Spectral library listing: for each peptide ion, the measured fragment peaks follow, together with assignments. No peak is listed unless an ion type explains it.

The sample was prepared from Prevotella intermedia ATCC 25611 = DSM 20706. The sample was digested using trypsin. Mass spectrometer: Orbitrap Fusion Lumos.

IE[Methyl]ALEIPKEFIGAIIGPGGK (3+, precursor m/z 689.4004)
229.154,999 <a2>
415.230,797 <y5>
257.150,645 <b2>
692.404,522 <y14^2>
1383.798,440 <y14>
769.456,430 <y9>
528.314,412 <y6>
328.187,392 <b3>
905.528,385 <y18^2>
314.171,351 <ALE internal>
120.080,334 <F immonium>
358.209,310 <y4>
129.102,280 <y1-H2O>
226.155,271 <PK internal>
185.128,232 <AL internal>
1158.650,194 <y12>
243.133,160 <LE internal>
1029.609,143 <y11>
641.399,135 <y7>
615.347,122 <PKEFI internal>
712.436,114 <y8>
748.946,110 <y15^2>
157.133,107 <AL-CO internal>
130.086,103 <y1-NH3>
977.050,99 <y19^2>
355.199,85 <PKE internal>
882.541,84 <y10>
672.367,82 <PKEFIG internal>
502.267,82 <PKEF internal>
457.229,72 <E[Methyl]ALE internal>
147.113,70 <y1>
204.135,60 <y2>
215.139,52 <LE-CO internal>
Estimated probability: 0.85

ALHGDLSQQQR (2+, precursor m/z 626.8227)
534.762,999 <y9^2>
931.457,748 <y8>
110.071,472 <H immonium>
322.187,189 <b3>
646.326,168 <y5>
175.118,157 <y1>
759.410,146 <y6>
874.433,129 <y7>
195.087,102 <HG internal>
304.176,101 <b3-H2O>
223.155,94 <LH-CO internal>
526.256,76 <y9-H2O^2 13C>
157.133,74 <a2>
1068.516,74 <y9>
525.757,63 <y9-H2O^2>
251.151,54 <LH internal>
310.114,54 <HGD internal>
379.208,49 <b4>
591.305,38 <y10^2>
559.298,33 <y4>
Estimated probability: 0.99